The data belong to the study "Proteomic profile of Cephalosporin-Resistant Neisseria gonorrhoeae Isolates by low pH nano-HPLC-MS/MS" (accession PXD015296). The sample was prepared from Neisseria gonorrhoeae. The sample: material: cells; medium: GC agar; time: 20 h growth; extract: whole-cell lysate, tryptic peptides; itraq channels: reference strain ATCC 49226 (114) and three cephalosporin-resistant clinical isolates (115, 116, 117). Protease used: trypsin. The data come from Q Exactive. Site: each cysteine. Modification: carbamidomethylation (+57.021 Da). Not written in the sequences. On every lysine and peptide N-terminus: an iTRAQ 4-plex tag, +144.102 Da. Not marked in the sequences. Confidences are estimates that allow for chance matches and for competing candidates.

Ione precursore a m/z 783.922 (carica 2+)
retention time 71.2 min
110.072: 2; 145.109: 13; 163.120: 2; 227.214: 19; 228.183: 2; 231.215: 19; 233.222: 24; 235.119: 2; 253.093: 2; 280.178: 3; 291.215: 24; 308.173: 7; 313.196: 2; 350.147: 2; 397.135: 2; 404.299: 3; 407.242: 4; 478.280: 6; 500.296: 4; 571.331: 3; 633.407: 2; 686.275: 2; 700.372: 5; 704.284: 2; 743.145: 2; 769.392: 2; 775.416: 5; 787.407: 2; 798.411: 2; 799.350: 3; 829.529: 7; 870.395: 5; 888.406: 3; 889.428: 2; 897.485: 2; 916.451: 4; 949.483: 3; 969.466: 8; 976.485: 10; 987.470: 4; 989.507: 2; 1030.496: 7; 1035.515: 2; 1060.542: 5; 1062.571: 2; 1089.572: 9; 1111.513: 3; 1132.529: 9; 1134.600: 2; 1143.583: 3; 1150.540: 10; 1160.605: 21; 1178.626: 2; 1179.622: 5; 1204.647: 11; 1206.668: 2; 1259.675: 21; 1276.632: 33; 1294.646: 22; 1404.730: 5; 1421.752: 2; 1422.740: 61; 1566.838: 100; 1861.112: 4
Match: YVALSNYLADK with a sodium ion in place of a proton (+21.982 Da) (unlocalised), probability 90%
Fragment assignments: 1566.84 parent, 1276.63 b10, 291.22 y1, 1160.61 y9, 1259.68 y10, 145.11 whole tag, 976.49 y7, 1089.57 y8, 308.17 b1, 478.28 b3, 775.42 y5, 407.24 b2, 1143.58 y9-NH3, 280.18 a1